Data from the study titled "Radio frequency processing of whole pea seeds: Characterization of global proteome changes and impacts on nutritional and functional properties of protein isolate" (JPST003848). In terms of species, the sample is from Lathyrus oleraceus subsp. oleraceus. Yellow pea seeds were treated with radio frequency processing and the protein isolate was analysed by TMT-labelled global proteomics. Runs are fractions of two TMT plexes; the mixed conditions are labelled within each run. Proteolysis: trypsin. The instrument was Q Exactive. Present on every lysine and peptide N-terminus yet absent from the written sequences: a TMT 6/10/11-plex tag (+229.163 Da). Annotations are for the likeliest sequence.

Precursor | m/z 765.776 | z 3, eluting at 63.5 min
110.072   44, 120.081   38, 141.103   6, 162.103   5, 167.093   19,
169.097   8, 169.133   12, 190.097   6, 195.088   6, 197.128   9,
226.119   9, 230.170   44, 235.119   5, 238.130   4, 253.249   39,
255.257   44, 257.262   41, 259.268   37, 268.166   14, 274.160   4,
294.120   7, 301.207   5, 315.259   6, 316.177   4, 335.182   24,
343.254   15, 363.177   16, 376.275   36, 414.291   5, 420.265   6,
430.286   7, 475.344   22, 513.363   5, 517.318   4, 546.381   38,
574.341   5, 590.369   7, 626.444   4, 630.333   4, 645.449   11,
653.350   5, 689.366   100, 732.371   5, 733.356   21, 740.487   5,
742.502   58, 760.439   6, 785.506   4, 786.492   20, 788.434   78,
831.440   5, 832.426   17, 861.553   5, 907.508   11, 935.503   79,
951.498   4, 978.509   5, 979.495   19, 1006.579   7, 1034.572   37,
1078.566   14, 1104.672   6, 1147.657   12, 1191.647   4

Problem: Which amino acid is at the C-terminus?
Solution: The residue is lysine (K).

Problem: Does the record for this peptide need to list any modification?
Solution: Yes, the following: formylation on S16.

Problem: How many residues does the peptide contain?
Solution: The peptide is 18 residues long.

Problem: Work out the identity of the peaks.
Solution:
m/z 110.07: imm. H
m/z 120.08: imm. F
m/z 141.10: internal PA-CO
m/z 167.09: internal GH-CO
m/z 169.10: internal PA
m/z 169.13: internal PV-CO
m/z 195.09: internal GH
m/z 197.13: internal PV
m/z 226.12: internal PAG
m/z 230.17: intact tag
m/z 235.12: internal HP
m/z 315.26: a(1)+
m/z 343.25: b(1)+
m/z 363.18: internal PAGH
m/z 376.28: y(1)+
m/z 430.29: b(2)+
m/z 475.34: y(2)+
m/z 517.32: b(3)+
m/z 574.34: b(4)+
m/z 590.37: y(3)+
m/z 689.37: b(5)+
m/z 760.44: a(6)+
m/z 786.49: y(5)+
m/z 788.43: b(6)+
m/z 907.51: a(7)+
m/z 935.50: b(7)+
m/z 1006.58: a(8)+
m/z 1034.57: b(8)+
m/z 1147.66: b(9)+

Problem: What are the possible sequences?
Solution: LSSGDVFVIPAGHPVS(fo)VK
Est. probability: 90%

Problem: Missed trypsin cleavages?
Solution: No missed cleavages.

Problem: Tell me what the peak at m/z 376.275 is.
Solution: Peak at m/z 376.275, assigned y(1)+: the last residue (K), charge 1+.